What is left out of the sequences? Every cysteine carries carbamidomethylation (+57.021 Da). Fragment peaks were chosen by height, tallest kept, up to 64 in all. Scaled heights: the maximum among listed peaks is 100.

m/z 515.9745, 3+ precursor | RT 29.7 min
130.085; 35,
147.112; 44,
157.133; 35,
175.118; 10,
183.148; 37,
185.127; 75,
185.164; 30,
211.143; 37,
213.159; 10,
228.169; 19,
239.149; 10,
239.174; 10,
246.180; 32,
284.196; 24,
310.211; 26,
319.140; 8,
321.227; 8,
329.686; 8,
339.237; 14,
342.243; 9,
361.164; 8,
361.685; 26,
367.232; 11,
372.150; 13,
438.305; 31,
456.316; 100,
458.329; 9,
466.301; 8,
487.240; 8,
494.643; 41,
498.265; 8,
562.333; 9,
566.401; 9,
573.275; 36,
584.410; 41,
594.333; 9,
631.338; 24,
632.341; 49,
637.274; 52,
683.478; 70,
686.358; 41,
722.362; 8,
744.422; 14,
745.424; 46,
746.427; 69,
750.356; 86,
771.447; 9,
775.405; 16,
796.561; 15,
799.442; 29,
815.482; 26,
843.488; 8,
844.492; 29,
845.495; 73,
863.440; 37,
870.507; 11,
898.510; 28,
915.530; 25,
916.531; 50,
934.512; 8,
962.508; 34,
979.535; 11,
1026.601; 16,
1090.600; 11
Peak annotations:
  147.112 y1
  246.180 y2
  456.316 y4
  584.410 y5
  683.478 y6
  342.243 y6++
  796.561 y7
  361.164 b3
  637.274 b5
  319.140 b5++
  750.356 b6
  863.440 b7
  962.508 b8
  1090.600 b9
  594.333 b10++
  130.085 y1-NH3
  228.169 y2-H2O
  438.305 y4-H2O
  284.196 y5-NH3++
  573.275 b5-CH4SO
  686.358 b6-CH4SO
  799.442 b7-CH4SO
  898.510 b8-CH4SO
  1026.601 b9-CH4SO
  722.362 a6
  934.512 a8
  494.643 precursor-CH4SO+++
  310.211 internal PIV
  339.237 internal KPI
Sequence: GM[+15.9949]RFELIVKPIVK (confidence 0.99)
Elemental formula: C72H124N18O17S | Mass error: -6.2 ppm | Matched intensity: 52% | Protein match: Candidate alpha-L-fucosidase Glycoside hydrolase family 95 (Fjoh_3112, A5FF87) | Measured neutral mass: 1544.902 Da | Order taken from the database: G1-R3, F4-E5

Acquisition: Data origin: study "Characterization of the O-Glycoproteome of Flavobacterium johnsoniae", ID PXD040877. The biological source of the sample is Flavobacterium johnsoniae UW101. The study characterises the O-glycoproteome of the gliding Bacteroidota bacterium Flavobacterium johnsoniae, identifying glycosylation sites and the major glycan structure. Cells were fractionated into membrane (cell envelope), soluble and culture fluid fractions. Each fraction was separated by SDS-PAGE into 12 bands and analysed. Recorded for this sample: strain: UW101; material: soluble fraction; extract: SDS-PAGE gel bands, trypsin digest. Proteins were cut into peptides with trypsin. The instrument was Orbitrap Fusion Lumos.